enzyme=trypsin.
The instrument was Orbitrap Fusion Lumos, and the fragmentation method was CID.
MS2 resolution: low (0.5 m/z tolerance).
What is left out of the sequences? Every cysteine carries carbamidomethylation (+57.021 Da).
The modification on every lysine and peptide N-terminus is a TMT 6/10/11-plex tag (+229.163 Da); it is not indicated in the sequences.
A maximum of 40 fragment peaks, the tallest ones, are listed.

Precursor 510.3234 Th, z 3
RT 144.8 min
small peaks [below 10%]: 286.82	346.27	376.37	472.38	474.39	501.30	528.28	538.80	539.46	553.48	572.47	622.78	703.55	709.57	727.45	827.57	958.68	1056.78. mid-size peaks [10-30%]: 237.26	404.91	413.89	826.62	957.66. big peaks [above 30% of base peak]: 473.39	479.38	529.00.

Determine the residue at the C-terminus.
That is lysine (K).

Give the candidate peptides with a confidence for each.
PVLTSVMVPK
Estimated probability: 99%

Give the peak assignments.
y2 2+	237.26
y3 2+	286.82
y1	376.37
b6-H2O 2+	404.91
b6 2+	413.89
y2	473.39
y2 isotope	474.39
b7 2+	479.38
b8 2+	529.00
b3	539.46
y3	572.47
y4	703.55
b5	727.45
b6	826.62
b6 isotope	827.57
b7	957.66
b7 isotope	958.68
b8	1056.78

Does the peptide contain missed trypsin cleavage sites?
No site was missed.

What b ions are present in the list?
b3, b5, b6, b7 and b8.

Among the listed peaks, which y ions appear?
y1, y2, y3 and y4.